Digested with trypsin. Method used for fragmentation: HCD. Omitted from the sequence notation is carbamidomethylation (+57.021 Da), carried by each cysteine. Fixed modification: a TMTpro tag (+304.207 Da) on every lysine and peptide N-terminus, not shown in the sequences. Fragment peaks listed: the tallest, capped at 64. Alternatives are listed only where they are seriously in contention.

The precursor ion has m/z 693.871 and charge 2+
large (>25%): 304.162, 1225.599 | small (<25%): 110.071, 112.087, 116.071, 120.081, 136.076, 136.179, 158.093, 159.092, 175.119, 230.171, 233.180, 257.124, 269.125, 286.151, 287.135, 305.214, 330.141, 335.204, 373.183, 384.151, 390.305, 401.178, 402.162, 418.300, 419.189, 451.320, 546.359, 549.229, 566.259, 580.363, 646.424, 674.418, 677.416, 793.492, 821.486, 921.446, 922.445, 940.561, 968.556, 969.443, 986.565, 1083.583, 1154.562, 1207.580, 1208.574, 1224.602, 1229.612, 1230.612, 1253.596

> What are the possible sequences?
  LQQFFN[+0.9840]ER: confident

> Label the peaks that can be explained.
y2 = 304.162, y1 = 175.119, b6 = 1083.583, b3 = 674.418, y3 = 419.189, b1 = 418.300, b2 = 546.359, b4 = 821.486, Imm-F = 120.081, y2-NH3 = 287.135, b5 = 968.556, y2-H2O = 286.151, a4 = 793.492, y3-H2O = 401.178, a1 = 390.305, y3-NH3 = 402.162, cleaved tag = 305.214, y1-NH3 = 158.093, y7 = 969.443, a5 = 940.561, a3 = 646.424, y4-NH3 = 549.229, Imm-R-NH3 = 112.087, y4 = 566.259, int(QQ) = 257.124